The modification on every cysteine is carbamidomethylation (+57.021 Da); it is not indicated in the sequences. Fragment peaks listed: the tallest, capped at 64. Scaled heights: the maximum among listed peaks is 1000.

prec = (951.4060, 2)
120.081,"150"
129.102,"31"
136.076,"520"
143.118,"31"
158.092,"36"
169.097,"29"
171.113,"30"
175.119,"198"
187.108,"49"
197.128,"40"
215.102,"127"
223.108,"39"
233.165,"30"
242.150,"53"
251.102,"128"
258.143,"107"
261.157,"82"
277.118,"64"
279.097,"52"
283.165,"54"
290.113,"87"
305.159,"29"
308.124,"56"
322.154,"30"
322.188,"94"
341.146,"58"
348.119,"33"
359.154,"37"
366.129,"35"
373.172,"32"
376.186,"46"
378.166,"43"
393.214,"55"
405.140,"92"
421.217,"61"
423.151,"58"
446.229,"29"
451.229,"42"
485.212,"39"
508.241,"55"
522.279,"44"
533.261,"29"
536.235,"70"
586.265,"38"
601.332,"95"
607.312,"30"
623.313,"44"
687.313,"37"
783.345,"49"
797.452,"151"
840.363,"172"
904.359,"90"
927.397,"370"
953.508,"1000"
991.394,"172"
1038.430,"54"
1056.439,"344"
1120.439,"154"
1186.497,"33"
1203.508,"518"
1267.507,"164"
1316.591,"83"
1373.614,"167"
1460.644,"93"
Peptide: VDYSGLFESGCTTYM(+15.99)R (99%)
Molecular formula: C81H120N20O29S2
Precursor mass error: +0.2 ppm
Intensity explained: 60%
Cleavages seen: 10 of 15
Measured neutral mass: 1900.797 Da
Order not shown by the fragments: V1-D2, S4-L6, G10-C11, T13-Y14
Fragment annotation: {"imm(F)": 120.081, "imm(Y)": 136.076, "y1-NH3": 158.092, "y1": 175.119, "a2": 187.108, "b2": 215.102, "int SGL": 258.143, "int YSG-H2O": 290.113, "int YSG": 308.124, "y2": 322.154, "int DYS-H2O": 348.119, "int DYS": 366.129, "b3": 378.166, "y3-CH4SO": 421.217, "int DYSG": 423.151, "y4": 586.265, "y5-CH4SO": 623.313, "y5": 687.313, "y6-CH4SO": 783.345, "y7-CH4SO": 840.363, "y7": 904.359, "y8-CH4SO": 927.397, "y8": 991.394, "y9-CH4SO": 1056.439, "y9": 1120.439, "y10-CH4SO": 1203.508, "y10": 1267.507, "y11-CH4SO": 1316.591, "y12-CH4SO": 1373.614, "y13-CH4SO": 1460.644}

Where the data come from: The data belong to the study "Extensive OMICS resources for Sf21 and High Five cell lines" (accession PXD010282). The study covers Spodoptera frugiperda and Trichoplusia ni. Sample conditions: strain: Sf21; material: cells; extract: tryptic peptides, high pH reversed-phase prefractionated; method: MaxQuant Andromeda peak list, HCD FTMS. Proteolytic enzyme: trypsin. Note that fragments of known charge are reported as if singly charged.